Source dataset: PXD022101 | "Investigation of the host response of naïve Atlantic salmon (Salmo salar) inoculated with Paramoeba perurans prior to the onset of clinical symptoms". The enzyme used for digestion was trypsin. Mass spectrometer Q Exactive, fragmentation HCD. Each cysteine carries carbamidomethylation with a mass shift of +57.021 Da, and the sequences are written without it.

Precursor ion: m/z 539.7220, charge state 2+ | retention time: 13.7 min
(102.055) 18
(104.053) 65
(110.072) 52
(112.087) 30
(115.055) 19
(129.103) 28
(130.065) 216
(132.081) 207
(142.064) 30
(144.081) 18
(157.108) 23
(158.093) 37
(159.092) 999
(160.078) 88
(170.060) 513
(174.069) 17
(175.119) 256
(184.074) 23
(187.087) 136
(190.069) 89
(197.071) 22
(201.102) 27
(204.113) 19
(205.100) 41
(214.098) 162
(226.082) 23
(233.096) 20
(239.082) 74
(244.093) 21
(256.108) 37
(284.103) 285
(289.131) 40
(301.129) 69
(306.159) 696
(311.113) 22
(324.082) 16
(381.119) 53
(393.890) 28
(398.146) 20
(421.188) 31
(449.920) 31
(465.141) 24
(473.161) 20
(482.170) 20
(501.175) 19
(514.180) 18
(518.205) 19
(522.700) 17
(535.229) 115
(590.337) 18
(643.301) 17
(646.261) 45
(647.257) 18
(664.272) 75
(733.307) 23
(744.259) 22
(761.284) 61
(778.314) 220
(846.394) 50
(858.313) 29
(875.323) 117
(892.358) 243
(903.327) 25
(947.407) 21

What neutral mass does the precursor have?
1077.429 Da, calculated as (m/z − 1.00728) × 2.

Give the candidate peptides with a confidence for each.
WNNENDMR
Probability: 0.99
Other contenders: -

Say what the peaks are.
102.055,immonium E
104.053,immonium M
112.087,immonium R-NH3
157.108,y1-H2O
158.093,y1-NH3
159.092,immonium W
175.119,y1
226.082,internal NE-H2O
244.093,internal NE
284.103,b2-NH3
289.131,y2-NH3
301.129,b2
306.159,y2
398.146,b3-NH3
421.188,y3
473.161,internal NEND
518.205,y4-NH3
535.229,y4
646.261,y5-H2O
664.272,y5
761.284,y6-NH3
778.314,y6
875.323,y7-NH3
892.358,y7

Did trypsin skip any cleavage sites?
Zero missed sites.

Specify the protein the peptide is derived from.
Lipocalin (LIPO, B5X6W0), residues 131 to 138; number of other genes with the same peptide: 1.

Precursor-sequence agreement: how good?
We calculate m/z 539.7222, so the error is -0.3 ppm.